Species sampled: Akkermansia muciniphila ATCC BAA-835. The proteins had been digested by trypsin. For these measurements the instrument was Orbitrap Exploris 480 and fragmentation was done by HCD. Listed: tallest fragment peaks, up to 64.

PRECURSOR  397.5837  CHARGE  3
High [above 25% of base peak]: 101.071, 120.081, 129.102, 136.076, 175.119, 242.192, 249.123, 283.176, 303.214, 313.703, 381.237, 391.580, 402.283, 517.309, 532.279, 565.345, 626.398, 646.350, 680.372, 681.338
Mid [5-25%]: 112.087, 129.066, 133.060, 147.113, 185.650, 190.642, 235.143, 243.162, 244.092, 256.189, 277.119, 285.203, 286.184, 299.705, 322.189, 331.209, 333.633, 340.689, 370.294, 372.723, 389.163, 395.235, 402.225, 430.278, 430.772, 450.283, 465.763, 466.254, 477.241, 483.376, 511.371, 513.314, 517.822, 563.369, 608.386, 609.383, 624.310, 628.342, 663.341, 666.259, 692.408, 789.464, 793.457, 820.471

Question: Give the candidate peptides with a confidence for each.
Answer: RKLLDYVKR
How sure: confident
Next best: nothing close

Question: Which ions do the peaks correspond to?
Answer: 112.087 is Imm-R-17, 136.076 is Imm-Y, 175.119 is y1, 190.642 is b3-18^2, 256.189 is b4^2, 283.176 is y4^2, 285.203 is b2, 286.184 is y2-17, 303.214 is y2, 313.703 is b5^2, 340.689 is y5^2, 370.294 is a3, 391.580 is p-18^3, 395.235 is b6^2, 402.283 is y3, 483.376 is a4, 511.371 is b4, 517.822 is y8^2, 565.345 is y4, 608.386 is b5-18, 626.398 is b5, 663.341 is y5-17, 680.372 is y5, 789.464 is b6, 793.457 is y6
Likely interfering peptide: GADQQEIKFR/3 at m/z 397.88, with 129.066 is b2, 244.092 is b3, 322.189 is y2, 450.283 is y3, 563.369 is y4, 692.408 is y5, 820.471 is y6